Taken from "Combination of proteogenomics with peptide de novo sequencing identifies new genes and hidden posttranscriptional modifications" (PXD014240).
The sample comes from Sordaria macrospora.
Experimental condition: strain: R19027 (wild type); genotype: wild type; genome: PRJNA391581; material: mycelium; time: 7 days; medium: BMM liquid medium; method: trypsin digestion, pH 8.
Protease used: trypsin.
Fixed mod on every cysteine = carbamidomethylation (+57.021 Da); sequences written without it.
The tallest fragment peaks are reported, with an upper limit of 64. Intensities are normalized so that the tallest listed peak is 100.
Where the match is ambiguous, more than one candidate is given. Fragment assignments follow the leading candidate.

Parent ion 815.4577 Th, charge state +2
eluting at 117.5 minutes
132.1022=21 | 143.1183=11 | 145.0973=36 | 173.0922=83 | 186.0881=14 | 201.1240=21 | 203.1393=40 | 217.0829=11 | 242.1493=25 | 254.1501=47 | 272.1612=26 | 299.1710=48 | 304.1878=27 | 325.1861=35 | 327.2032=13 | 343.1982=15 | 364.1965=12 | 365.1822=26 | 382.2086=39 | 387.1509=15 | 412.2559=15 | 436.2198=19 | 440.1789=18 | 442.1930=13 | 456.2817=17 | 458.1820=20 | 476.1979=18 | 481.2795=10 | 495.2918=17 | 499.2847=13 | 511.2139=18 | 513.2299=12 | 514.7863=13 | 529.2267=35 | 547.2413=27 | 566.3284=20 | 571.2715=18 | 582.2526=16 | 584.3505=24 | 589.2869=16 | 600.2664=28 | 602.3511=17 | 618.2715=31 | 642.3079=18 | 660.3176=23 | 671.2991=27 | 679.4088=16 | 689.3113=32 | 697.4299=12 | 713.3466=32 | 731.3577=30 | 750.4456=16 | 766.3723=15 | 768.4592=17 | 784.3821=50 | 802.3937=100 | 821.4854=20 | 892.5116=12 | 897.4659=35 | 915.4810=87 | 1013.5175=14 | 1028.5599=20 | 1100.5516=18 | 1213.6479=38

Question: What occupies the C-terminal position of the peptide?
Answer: L/I, leucine or isoleucine.

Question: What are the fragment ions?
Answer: 132.10 is y1+ +L, 203.14 is y2+ +A, 304.19 is y3+ +T, 602.35 is y6+ +QGL, 201.12 is b2+ +IS, 589.29 is b6+, 660.32 is b7+ +A, 731.36 is b8+ +A, 802.39 is b9+ +A, 915.48 is b10+ +L, 1028.56 is b11+ +L, 1213.65 is b13+ +QG, 456.28 is y5-H2O+, 697.43 is y7-H2O+, 571.27 is b6-H2O+, 642.31 is b7-H2O+, 713.35 is b8-H2O+, 784.38 is b9-H2O+, 897.47 is b10-H2O+, 254.15 is internal-GLT-H2O, 272.16 is internal-GLT, 299.17 is internal-LQG, 327.20 is internal-AAAL, 343.20 is internal-GLTA, 412.26 is internal-LLQG

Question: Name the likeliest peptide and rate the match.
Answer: {"ISSETAAAALLQGLTAL": "99%"}

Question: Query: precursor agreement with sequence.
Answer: The expected m/z is 815.4565, making the error +1.4 ppm.